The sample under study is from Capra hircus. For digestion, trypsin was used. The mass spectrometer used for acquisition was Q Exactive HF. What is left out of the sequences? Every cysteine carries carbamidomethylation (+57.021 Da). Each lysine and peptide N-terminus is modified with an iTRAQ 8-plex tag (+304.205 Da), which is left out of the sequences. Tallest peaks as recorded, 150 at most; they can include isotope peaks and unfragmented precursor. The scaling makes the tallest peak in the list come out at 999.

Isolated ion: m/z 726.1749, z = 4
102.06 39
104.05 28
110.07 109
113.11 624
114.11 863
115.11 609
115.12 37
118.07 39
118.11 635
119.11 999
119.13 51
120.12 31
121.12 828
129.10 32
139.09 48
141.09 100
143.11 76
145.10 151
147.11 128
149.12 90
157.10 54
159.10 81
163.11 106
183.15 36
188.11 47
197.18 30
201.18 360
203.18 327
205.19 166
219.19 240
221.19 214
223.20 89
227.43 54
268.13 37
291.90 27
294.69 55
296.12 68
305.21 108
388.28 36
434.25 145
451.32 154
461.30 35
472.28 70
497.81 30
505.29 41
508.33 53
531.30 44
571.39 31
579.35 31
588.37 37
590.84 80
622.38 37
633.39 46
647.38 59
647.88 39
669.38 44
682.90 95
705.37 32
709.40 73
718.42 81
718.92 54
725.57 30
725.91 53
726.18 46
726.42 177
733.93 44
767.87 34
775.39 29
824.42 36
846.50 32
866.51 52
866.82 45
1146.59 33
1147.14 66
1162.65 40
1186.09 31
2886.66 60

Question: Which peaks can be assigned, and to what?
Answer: 451.32 -> y1, 709.40 -> y3, 824.42 -> y4, 733.93 -> y7(2+), 434.25 -> b1, 505.29 -> b2, 497.81 -> b4(2+), 590.84 -> b6(2+), 647.38 -> b7(2+), 682.90 -> b8(2+), 718.42 -> b9(2+), 1162.65 -> b6-H2O, 102.06 -> Imm-E, 113.11 -> reporter, 114.11 -> reporter, 115.11 -> reporter, 115.12 -> reporter, 118.11 -> reporter, 119.11 -> reporter, 120.12 -> reporter, 121.12 -> reporter, 647.88 -> b7(2+) iso1, 718.92 -> b9(2+) iso1

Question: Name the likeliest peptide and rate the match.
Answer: EAGKEGLAAPLKDEEK (prob. 99%)

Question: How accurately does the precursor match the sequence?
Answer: Using the theoretical m/z of 726.1796, one obtains an error of -6.5 ppm.